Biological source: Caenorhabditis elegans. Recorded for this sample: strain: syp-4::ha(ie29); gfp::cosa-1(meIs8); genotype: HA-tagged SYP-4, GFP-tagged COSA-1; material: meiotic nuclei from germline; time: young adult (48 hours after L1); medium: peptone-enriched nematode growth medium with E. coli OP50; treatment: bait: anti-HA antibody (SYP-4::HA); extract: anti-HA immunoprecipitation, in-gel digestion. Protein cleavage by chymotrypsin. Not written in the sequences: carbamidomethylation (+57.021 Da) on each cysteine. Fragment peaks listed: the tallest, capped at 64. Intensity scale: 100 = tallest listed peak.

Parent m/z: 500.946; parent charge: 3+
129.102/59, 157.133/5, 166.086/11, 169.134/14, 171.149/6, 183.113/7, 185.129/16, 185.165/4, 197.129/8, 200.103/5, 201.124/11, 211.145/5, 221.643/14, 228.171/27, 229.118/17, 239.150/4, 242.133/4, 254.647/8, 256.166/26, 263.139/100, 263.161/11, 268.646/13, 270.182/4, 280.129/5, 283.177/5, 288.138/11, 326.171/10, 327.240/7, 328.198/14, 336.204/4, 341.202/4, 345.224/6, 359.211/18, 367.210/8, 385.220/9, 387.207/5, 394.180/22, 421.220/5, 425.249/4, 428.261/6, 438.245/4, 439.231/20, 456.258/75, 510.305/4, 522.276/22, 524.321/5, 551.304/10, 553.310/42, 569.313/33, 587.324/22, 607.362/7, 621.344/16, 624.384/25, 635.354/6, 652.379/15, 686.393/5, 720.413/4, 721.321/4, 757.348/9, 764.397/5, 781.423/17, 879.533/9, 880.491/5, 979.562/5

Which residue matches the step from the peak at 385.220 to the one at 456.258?
The separation is 71.038, consistent with alanine (A) at residue mass 71.037.

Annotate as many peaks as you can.
166.09 = y_1; 263.14 = y_2; 394.18 = y_3; 522.28 = y_4; 621.34 = y_5; 720.41 = y_6; 385.22 = b_4; 456.26 = b_5; 553.31 = b_6; 652.38 = b_7; 781.42 = b_8; 880.49 = b_9; 979.56 = b_10; 239.15 = b_3-H2O; 367.21 = b_4-H2O; 438.25 = b_5-H2O; 439.23 = b_5-NH3; 268.65 = b_6-NH3++; 635.35 = b_7-NH3; 764.40 = b_8-NH3; 428.26 = a_5; 624.38 = a_7; 169.13 = int. PV-CO; 197.13 = int. PV; 200.10 = int. QA; 201.12 = int. VE-CO; 228.17 = int. VK; 229.12 = int. VE; 326.17 = int. PVE; 327.24 = int. VVK; 328.20 = int. AKQ; 359.21 = int. VKM; 425.25 = int. KQAP

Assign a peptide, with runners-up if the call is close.
GAKQAPVEVVKMPF (confidence 99%)

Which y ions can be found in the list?
y1, y2, y3, y4, y5 and y6.

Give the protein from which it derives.
Aminomethyltransferase (gcst-1, Q22968), residues 380 to 393.

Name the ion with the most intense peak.
m/z 263.139 corresponds to y_2, i.e. the last 2 residues (PF), charge 1+.